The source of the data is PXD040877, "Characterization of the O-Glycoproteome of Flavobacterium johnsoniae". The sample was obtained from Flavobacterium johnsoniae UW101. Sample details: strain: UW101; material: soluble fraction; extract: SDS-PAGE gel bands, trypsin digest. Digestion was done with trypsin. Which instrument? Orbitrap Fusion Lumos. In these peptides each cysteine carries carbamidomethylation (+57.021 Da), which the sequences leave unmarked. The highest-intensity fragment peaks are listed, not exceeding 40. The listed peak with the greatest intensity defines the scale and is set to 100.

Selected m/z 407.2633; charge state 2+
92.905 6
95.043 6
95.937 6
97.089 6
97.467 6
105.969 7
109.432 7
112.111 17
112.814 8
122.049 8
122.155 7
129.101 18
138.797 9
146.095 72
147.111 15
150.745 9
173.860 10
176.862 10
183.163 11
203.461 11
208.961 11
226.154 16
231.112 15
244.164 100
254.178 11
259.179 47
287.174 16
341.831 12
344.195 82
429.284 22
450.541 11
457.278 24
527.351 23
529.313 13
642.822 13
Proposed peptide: (+26.02)-IFGLLPK (confidence 90%)
Modified residues: an acetaldehyde adduct on the N-terminus | Theoretical neutral mass: 812.5160 Da | Backbone bonds with an ion: 5 of 6 | Precursor neutral mass: 812.512 Da
Fragment annotation: 147.11 = y1, 244.16 = y2, 527.35 = y5, 287.17 = b2, 344.20 = b3, 457.28 = b4, 129.10 = y1-H2O, 226.15 = y2-H2O, 112.11 = a1, 259.18 = a2, 429.28 = a4